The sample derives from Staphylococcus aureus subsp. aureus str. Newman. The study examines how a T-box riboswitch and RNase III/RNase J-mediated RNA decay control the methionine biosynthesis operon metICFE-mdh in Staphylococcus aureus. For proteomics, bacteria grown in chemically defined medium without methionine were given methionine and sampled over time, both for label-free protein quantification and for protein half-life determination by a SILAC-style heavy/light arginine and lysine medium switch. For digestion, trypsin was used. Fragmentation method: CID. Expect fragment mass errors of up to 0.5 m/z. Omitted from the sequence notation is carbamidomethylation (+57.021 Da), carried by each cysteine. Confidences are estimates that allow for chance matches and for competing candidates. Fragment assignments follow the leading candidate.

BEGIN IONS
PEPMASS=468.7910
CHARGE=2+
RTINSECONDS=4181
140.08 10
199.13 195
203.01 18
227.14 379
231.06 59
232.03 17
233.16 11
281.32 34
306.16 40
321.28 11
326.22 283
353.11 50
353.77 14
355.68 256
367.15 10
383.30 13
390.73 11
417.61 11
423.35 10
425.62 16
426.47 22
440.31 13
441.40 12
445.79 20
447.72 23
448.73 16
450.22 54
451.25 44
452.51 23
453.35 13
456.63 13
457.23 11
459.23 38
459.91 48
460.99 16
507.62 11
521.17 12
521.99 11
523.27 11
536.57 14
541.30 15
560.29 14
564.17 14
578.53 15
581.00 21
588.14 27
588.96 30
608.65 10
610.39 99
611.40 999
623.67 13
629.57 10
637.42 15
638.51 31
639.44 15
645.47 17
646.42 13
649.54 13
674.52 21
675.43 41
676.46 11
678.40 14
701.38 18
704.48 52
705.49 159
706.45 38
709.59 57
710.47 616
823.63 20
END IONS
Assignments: 611.40 (y5+), 306.16 (y5++), 710.47 (y6+), 355.68 (y6++), 227.14 (b2+), 326.22 (b3+), 199.13 (a2+), 459.91 (precursor-H2O++)
Best match: LIVPSIER(+10.01)
Confidence: very likely
Other contenders: none
Mass error: -0.5 ppm
Intensity explained: 66%
Cleavages seen: 2 of 7
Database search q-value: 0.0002
Observed mass: 935.567 Da
Order not fixed by the main ion series: P4-R8